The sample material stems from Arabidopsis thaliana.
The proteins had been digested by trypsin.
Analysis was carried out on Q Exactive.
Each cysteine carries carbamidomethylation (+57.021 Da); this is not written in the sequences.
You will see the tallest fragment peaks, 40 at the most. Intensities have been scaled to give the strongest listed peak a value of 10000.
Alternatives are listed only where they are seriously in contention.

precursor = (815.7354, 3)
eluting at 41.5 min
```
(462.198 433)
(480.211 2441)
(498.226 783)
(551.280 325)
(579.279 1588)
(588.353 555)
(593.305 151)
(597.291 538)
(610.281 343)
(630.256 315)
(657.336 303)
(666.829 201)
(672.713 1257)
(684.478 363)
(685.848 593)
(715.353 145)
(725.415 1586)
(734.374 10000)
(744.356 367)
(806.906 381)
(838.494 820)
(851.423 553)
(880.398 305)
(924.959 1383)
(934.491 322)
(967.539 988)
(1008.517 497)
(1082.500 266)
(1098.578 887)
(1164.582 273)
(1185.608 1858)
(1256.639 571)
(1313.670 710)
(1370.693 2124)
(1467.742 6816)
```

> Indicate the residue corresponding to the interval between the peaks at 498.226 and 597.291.
The separation is 99.065, consistent with valine (V) at residue mass 99.068.

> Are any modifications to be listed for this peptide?
Yes, this peptide has cyclisation to pyroglutamate on the N-terminus.

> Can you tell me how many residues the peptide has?
Peptide length = 23 residues.

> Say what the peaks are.
588.353 -> y5, 725.415 -> y6, 838.494 -> y7, 967.539 -> y8, 1098.578 -> y9, 1185.608 -> y10, 593.305 -> y10++, 1256.639 -> y11, 1313.670 -> y12, 657.336 -> y12++, 1370.693 -> y13, 685.848 -> y13++, 1467.742 -> y14, 734.374 -> y14++, 851.423 -> y16++, 924.959 -> y17++, 498.226 -> b5, 597.291 -> b6, 744.356 -> b7, 806.906 -> y15-H2O++, 480.211 -> b5-H2O, 579.279 -> b6-H2O

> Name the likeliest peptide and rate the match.
[Gln->pyro-Glu]-QGVETVFAYPGGASMEIHQALTR [high]

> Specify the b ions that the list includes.
b5, b6 and b7.

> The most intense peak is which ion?
Identity of m/z 734.374: y14++ - the last 14 residues (PGGASMEIHQALTR), charge 2+.